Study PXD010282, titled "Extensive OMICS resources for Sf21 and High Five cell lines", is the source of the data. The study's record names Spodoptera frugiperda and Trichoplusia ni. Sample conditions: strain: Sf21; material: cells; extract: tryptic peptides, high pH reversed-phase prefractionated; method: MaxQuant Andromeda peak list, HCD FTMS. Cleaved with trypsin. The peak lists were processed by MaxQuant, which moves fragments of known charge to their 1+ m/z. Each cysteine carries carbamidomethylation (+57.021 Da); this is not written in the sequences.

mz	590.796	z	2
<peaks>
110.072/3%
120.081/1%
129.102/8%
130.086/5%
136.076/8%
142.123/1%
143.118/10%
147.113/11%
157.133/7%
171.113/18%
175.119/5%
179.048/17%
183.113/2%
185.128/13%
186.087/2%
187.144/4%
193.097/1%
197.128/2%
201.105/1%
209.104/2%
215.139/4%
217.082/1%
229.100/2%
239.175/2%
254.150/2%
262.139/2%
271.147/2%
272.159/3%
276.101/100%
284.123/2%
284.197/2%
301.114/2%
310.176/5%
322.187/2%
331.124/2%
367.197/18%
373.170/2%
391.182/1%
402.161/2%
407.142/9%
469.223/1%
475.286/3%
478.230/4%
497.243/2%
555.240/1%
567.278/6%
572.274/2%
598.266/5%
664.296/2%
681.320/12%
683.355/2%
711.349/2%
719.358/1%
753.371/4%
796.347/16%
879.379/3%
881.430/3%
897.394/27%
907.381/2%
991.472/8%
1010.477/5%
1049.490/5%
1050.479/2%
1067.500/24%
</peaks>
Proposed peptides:
1) IGLTDNAEGYK, confident, 99%
Calculated monoisotopic mass: 1179.5772 Da; Measured neutral mass: 1179.577 Da; Order not fixed by the main ion series: A7-E8
Peaks accounted for: 129.10: y1-H2O | 130.09: y1-NH3 | 136.08: imm Y | 143.12: a2 | 147.11: y1 | 171.11: b2 | 186.09: NA internal | 187.14: LT-CO internal | 197.13: LT-H2O internal | 215.14: LT internal | 217.08: TD internal | 254.15: GLT-H2O internal | 272.16: GLT internal | 284.20: b3 | 301.11: DNA internal | 310.18: y2 | 331.12: TDN internal | 367.20: y3 | 402.16: TDNA internal | 478.23: y4-H2O | 567.28: y5 | 664.30: y6-NH3 | 681.32: y6 | 796.35: y7 | 879.38: y8-H2O | 897.39: y8 | 1010.48: y9 | 1049.49: y10-H2O | 1050.48: y10-NH3 | 1067.50: y10